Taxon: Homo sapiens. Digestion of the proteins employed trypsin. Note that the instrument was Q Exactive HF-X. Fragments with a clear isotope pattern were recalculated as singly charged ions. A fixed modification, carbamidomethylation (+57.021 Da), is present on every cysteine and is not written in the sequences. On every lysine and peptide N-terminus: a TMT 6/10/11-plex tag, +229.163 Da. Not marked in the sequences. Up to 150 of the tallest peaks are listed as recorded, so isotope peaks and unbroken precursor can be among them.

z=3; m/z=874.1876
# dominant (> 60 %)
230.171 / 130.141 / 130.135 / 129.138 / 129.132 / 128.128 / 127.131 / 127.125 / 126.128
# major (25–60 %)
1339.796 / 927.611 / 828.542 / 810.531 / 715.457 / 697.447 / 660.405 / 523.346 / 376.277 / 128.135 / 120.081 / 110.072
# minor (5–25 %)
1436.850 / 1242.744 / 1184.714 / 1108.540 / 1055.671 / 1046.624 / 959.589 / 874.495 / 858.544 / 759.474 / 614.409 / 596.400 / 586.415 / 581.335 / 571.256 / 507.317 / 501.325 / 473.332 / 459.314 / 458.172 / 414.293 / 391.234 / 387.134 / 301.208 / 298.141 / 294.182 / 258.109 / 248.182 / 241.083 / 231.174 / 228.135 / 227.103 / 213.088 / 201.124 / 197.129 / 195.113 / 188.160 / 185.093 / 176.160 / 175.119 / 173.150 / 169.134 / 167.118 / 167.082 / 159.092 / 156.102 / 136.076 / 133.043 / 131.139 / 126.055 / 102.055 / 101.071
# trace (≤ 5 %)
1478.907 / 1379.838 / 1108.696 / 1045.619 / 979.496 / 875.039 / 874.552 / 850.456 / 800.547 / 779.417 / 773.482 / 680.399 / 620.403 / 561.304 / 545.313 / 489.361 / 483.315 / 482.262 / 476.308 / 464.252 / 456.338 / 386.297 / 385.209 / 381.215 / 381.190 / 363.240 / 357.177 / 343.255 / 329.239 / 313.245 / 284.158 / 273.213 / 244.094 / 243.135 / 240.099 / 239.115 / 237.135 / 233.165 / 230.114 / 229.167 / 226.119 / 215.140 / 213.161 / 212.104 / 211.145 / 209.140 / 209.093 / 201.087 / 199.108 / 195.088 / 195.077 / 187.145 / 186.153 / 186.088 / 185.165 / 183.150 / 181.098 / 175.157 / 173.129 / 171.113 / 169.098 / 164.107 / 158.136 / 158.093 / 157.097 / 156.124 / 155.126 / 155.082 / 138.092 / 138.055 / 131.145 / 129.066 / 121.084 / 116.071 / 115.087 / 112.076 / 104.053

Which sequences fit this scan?
1) ALSITLVQEPPPVSTVVHFK | very high

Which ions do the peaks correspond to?
- 101.071: Imm-Q
- 102.055: Imm-E
- 110.072: Imm-H
- 120.081: Imm-F
- 121.084: Imm-F 13C
- 126.128: reporter ion
- 127.125: reporter ion
- 127.131: reporter ion
- 128.128: reporter ion
- 128.135: reporter ion
- 129.132: reporter ion
- 129.138: reporter ion
- 130.135: reporter ion
- 130.141: reporter ion
- 131.139: reporter ion
- 131.145: reporter ion
- 167.118: int(PP-CO)
- 169.134: int(PV-CO)
- 173.129: int(LS-CO)
- 185.165: int(LV-CO)
- 187.145: int(IT-CO)
- 195.113: int(PP)
- 197.129: int(PV)
- 199.108: int(EP-CO)
- 201.124: int(LS)
- 209.093: int(EP-H2O)
- 209.140: int(VH-CO)
- 213.161: int(LV)
- 215.140: int(IT)
- 227.103: int(EP)
- 228.135: int(VQ)
- 230.114: int(QE-CO)
- 230.171: cleaved tag
- 231.174: cleaved tag 13C
- 237.135: int(VH)
- 240.099: int(QE-H2O)
- 258.109: int(QE)
- 273.213: a1
- 294.182: int(PPV)
- 301.208: b1
- 357.177: int(VQE)
- 376.277: y1
- 381.215: int(PPVS)
- 385.209: int(PVST)
- 386.297: a2
- 391.234: int(PPPV)
- 414.293: b2
- 473.332: a3
- 482.262: int(PPVST)
- 483.315: b3-H2O
- 501.325: b3
- 523.346: y2
- 581.335: int(PPVSTV)
- 586.415: a4
- 596.400: b4-H2O
- 614.409: b4
- 660.405: y3
- 697.447: b5-H2O
- 715.457: b5
- 759.474: y4
- 800.547: a6
- 810.531: b6-H2O
- 828.542: b6
- 858.544: y5
- 927.611: b7
- 959.589: y6
- 1046.624: y7
- 1055.671: b8
- 1184.714: b9
- 1242.744: y9
- 1339.796: y10
- 1436.850: y11